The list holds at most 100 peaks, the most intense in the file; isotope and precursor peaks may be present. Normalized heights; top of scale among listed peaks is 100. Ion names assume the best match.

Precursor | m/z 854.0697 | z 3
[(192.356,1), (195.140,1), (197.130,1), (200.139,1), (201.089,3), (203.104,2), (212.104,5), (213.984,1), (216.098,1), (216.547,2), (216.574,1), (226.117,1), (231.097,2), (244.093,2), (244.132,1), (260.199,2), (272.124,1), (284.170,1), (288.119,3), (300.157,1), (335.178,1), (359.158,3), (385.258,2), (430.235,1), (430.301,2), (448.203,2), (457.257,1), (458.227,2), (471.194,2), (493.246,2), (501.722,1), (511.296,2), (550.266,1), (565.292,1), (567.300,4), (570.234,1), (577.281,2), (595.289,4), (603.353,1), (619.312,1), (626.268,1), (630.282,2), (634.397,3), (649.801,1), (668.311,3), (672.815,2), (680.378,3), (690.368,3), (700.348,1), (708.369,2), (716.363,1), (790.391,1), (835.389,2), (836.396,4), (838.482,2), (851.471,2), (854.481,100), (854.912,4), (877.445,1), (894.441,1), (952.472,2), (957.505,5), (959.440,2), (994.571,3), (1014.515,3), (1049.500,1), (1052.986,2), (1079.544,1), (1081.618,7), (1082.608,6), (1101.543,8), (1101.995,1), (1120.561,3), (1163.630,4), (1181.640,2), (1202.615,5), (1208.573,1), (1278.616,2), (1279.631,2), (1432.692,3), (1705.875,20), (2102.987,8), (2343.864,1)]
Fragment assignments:
212.104 b3-H2O
244.132 int VSG
272.124 int GVD
284.170 y2
288.119 int SAE
300.157 int AEV
359.158 b4
430.235 a5
458.227 b5
511.296 y4
626.268 b7-H2O
838.482 y7
894.441 y17++
994.571 y9
1081.618 y10
1101.543 y21++
1163.630 y11-NH3
2102.987 y20
Sequences that fit:
- ASAEVADEGC(cam)DSTSVSGVDIVLNHK [90%]
PTMs: carbamidomethylation on C10 | Monoisotopic mass: 2559.1759 Da | Protein: Translationally-controlled tumor protein homolog (tpt1, Q9DGK4) | Location: 52-76 | Species: Danio rerio | Neutral mass: 2559.187 Da | Specificity: one end was not made by the enzyme

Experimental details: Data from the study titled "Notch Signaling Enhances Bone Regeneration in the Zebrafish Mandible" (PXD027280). Material from Danio rerio was analysed. Experimental condition: material: regenerating mandible tissue. Digestion protease: trypsin. Spectra from Q Exactive HF. Peaks come from MaxQuant's processed lists, in which most multiply charged fragments are given as 1+.